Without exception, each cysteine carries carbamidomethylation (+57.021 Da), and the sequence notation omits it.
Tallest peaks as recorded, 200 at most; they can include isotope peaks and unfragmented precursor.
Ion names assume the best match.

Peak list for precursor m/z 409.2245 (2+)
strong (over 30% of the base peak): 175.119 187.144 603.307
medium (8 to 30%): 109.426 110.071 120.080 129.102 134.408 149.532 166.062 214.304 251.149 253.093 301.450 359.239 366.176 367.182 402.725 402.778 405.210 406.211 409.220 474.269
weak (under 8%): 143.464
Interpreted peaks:
y1	175.12
a2	187.14
y3	359.24
y4	474.27
y5	603.31
Top hit: TLEDAIR (highly likely)
Precursor mass error: +0.4 ppm
Explained intensity: 49%
Observed mass: 816.434 Da
Order not fixed by the main ion series: T1-L2, A5-I6

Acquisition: Source species: Sus scrofa domesticus. The protease here was trypsin. The measurements used Q Exactive HF as the mass spectrometer and HCD for fragmentation.